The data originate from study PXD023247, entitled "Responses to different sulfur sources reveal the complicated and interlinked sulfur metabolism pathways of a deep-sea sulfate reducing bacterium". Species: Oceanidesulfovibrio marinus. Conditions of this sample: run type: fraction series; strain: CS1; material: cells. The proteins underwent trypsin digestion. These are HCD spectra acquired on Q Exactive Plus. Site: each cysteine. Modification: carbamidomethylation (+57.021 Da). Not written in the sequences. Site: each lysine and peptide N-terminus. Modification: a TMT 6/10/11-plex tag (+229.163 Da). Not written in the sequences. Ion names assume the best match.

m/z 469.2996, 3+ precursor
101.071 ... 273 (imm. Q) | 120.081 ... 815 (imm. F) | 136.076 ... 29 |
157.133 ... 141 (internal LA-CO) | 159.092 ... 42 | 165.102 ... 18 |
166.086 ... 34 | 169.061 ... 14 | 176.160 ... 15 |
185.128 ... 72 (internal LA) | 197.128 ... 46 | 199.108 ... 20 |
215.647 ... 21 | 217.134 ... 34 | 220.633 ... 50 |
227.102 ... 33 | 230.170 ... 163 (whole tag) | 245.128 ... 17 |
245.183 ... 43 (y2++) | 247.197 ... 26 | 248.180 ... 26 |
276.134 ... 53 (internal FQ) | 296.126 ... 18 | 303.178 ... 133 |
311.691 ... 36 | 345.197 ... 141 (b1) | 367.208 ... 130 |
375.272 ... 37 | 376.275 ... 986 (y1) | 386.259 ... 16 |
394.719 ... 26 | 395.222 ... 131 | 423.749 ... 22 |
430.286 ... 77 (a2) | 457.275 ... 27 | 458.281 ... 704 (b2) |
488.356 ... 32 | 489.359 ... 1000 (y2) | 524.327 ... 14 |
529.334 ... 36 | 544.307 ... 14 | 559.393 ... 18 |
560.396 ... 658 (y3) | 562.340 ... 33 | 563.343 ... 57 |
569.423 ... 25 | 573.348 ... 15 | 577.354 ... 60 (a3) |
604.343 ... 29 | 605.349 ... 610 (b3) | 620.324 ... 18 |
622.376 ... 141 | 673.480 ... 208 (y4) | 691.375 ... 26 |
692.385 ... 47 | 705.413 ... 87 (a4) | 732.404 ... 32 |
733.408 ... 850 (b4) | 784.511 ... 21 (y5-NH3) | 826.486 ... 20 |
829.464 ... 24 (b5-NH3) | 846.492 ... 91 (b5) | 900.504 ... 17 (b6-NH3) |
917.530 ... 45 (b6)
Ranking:
1) DIFQLALK (0.99)
Mods: only the fixed ones
Precursor mass error: +1.7 ppm
Backbone bonds with an ion: 7 of 7
From protein: MinD/ParA family protein (DQK91_20840, A0A6P1ZDY4)
Protein positions: 240-247
Residues the ladder does not order: none